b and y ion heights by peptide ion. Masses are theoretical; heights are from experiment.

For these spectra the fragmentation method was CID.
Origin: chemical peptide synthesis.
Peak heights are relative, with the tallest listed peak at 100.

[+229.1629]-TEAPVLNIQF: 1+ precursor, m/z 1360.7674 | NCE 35
460.2605 17 b2
531.2976 28 b3
628.3503 8 b4
727.4188 41 b5
830.4771 13 y7
840.5028 45 b6
901.5142 7 y8
954.5458 87 b7
1030.5568 1 y9
1067.6299 100 b8
1195.6884 90 b9

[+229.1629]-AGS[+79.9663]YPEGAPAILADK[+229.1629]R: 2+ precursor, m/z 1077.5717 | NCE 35
358.2288 2 b2
525.2272 1 b3
532.3768 100 y2
556.8531 1 y8 2+
592.3716 3 y9 2+
647.4038 4 y3
685.4037 4 y11 2+
688.2905 4 b4
718.4409 6 y4
733.9301 6 y12 2+
785.3433 3 b5
815.4617 10 y13 2+
831.5250 17 y5
898.9609 7 y14 2+
914.3858 22 b6
927.4716 3 y15 2+
944.6090 33 y6
971.4073 13 b7
990.5158 13 b15 2+
1015.6461 28 y7
1042.4445 36 b8
1112.6989 34 y8
1139.4972 1 b9
1183.7361 6 y9
1210.5343 4 b10
1240.7574 33 y10
1323.6184 6 b11
1369.8000 3 y11
1436.7024 5 b12
1466.8528 38 y12
1507.7395 5 b13
1622.7665 39 b14
1629.9161 23 y13
1796.9146 1 y14
1980.0244 3 b15

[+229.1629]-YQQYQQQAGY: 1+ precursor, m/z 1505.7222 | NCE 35
521.2921 30 b2
566.2569 1 y5
649.3507 78 b3
694.3155 5 y6
812.4140 64 b4
857.3788 3 y7
940.4726 77 b5
1068.5311 77 b6
1113.4960 3 y9
1196.5897 100 b7
1267.6268 79 b8
1324.6483 35 b9

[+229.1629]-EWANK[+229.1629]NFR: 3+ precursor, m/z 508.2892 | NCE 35
175.1190 15 y1
322.1874 6 y2
359.2128 22 b1
397.2477 6 y4 2+
436.2303 4 y3
454.2692 6 y5 2+
489.7878 22 y6 2+
544.3187 54 b5 2+
545.2921 19 b2
582.8274 76 y7 2+
601.3401 100 b6 2+
616.3292 12 b3
674.8743 62 b7 2+
730.3721 4 b4

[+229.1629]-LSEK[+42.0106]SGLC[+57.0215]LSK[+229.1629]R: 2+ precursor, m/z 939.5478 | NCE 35
343.2543 38 b1
430.2863 29 b2
503.3075 1 y6 2+
531.8182 21 y7 2+
532.3768 18 y2
559.3289 72 b3
575.3342 22 y8 2+
619.4089 27 y3
630.3470 1 b9 2+
660.3870 64 y9 2+
673.8630 2 b10 2+
724.9083 6 y10 2+
729.4344 66 b4
732.4929 31 y4
768.4243 53 y11 2+
816.4664 42 b5
852.4919 82 b11 2+
873.4879 39 b6
892.5236 47 y5
986.5720 35 b7
1005.6077 17 y6
1062.6292 63 y7
1146.6027 32 b8
1149.6611 91 y8
1259.6866 27 b9
1319.7667 82 y9
1346.7188 12 b10
1448.8093 25 y10
1535.8413 100 y11
1703.9766 50 b11

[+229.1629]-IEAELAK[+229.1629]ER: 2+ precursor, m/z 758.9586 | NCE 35
304.1616 3 y2
343.2543 38 b1
366.7319 1 y4 2+
423.2740 8 y5 2+
472.2969 53 b2
523.3138 37 y7 2+
543.3340 18 b3
587.8351 5 y8 2+
607.3815 27 b7 2+
661.4194 20 y3
671.9028 43 b8 2+
672.3766 100 b4
732.4565 41 y4
785.4606 34 b5
845.5406 63 y5
856.4977 21 b6
974.5832 17 y6
1045.6204 66 y7
1174.6630 73 y8
1213.7556 5 b7
1342.7982 71 b8

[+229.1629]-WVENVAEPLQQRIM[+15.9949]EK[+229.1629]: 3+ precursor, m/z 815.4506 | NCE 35
376.2757 1 y1
416.2495 1 b1
515.3179 2 b2
644.3605 2 b3
694.4001 7 y9 2+
758.4034 1 b4
765.4378 2 y4
794.4399 100 y11 2+
857.4719 1 b5
900.9956 2 y13 2+
965.5169 2 y14 2+
1015.0511 3 y15 2+
1035.0380 1 b15 2+
1057.5516 4 b7

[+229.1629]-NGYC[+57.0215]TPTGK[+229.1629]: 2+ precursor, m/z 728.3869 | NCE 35
316.2025 4 y4 2+
344.2131 16 b1
366.7263 1 y5 2+
376.2757 18 y1
401.2346 16 b2
433.2972 17 y2
446.7416 3 y6 2+
528.2733 3 y7 2+
534.3448 16 y3
556.7840 4 y8 2+
564.2979 29 b3
631.3976 100 y4
732.4453 4 y5
825.3763 42 b5
892.4760 29 y6
922.4290 1 b6
1023.4767 8 b7
1055.5393 12 y7
1080.4982 8 b8
1112.5608 24 y8

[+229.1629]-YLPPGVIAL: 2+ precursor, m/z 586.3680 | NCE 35
203.1390 5 y2
316.2231 32 y3
506.3176 18 b2
569.3657 9 y6
666.4185 18 y7
757.4446 5 b5
856.5130 100 b6
969.5970 14 b7